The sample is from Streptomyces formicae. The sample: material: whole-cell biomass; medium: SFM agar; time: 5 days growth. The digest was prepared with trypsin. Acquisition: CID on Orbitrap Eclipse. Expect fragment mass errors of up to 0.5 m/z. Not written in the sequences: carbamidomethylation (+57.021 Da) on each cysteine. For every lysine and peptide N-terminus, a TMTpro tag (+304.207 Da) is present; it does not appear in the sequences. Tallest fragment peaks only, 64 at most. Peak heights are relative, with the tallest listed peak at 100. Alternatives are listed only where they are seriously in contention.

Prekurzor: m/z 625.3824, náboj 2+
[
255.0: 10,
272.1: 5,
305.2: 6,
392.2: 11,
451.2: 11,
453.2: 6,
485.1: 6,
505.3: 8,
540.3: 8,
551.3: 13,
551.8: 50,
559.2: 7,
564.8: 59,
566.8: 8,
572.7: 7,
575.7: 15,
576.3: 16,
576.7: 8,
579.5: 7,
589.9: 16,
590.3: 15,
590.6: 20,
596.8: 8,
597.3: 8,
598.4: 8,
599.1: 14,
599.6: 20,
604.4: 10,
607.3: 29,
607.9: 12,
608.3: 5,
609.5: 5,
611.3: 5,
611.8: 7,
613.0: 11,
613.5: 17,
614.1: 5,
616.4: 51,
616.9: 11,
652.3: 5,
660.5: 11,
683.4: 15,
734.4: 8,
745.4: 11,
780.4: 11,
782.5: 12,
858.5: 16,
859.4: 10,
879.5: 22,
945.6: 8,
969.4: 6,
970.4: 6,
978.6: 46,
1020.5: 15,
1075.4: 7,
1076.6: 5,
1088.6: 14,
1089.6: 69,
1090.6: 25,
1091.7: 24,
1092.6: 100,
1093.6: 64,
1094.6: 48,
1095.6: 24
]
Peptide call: SLFAGVVPR (confident)
Formula: C52[13C]7H97N13[15N]2O14 | Calculated mass: 1248.7515 Da | Mass error: -1.0 ppm | Cleavages seen: 6 of 8 | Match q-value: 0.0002 | Precursor neutral mass: 1248.750 Da | Order not fixed by the main ion series: A4-G5, P8-R9
Assigned peaks:
mz,ion
616.4,precursor-H2O^2
978.6,b7
879.5,b6
858.5,y8
745.4,y7
780.4,b5
392.2,b1
859.4,y8 M+1
598.4,y6
505.3,b2
453.2,y4-NH3
652.3,b3
272.1,y2